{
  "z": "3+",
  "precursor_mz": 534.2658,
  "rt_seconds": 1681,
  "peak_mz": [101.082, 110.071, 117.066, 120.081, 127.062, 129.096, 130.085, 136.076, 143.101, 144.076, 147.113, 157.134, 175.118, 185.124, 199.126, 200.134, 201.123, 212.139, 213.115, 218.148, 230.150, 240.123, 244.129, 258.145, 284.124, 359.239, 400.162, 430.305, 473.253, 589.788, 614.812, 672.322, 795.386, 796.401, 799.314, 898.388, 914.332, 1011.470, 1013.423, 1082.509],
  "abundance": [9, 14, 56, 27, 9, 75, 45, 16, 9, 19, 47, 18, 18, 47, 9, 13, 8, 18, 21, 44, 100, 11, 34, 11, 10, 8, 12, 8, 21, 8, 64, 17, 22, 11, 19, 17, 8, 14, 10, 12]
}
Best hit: (+57.02)-SLDPADERDDVLAK
Probability: 0.35
Precursor neutral mass: 1599.776 Da
Matched peaks:
- 117.07: a1+
- 130.09: y1-NH3+
- 147.11: y1+
- 201.12: y2-NH3+
- 218.15: y2+
- 230.15: a2+
- 258.15: b2+
- 284.12: int. DPA
- 430.31: y4+
- 473.25: y8++
- 614.81: y11++
- 672.32: y12++

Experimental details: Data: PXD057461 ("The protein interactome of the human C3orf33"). Organism(s): Homo sapiens. Enzymatic digestion was performed using trypsin. MS/MS acquired on Q Exactive.